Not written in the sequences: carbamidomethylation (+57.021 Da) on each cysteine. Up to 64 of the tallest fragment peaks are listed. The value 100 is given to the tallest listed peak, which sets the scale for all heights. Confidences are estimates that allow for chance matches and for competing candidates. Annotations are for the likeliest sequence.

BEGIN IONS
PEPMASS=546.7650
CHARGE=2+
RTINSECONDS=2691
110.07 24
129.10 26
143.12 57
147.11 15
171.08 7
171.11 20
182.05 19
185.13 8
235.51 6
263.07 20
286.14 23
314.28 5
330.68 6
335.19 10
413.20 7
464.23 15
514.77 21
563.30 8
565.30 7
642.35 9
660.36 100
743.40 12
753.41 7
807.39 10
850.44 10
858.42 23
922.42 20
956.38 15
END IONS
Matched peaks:
129.10 y1-18
143.12 a2
147.11 y1
171.11 b2
263.07 internal-DM[Oxidation]
286.14 b3
330.68 y6^2
335.19 y3
413.20 internal-PVQ[Deamidated]S
464.23 y4
514.77 prec-64^2
563.30 y5
565.30 b6-64
642.35 y6-18
660.36 y6
743.40 y7-64
807.39 y7
858.42 y8-64
922.42 y8
Top candidate: GLDM[Oxidation]PVQ[Deamidated]STK (secure)
Mods: oxidation on M4 and deamidation on Q7
Formula: C45H77N11O18S
Calculated monoisotopic mass: 1091.5169 Da
Mass error: -1.3 ppm
Explained intensity: 80%
Bond coverage: 7 of 9
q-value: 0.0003
Precursor neutral mass: 1091.515 Da

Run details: Sample source (organism): Saccharomyces cerevisiae. Recorded for this sample: material: mitochondria. Digestion protease: trypsin. Data were collected on Orbitrap Exploris 480.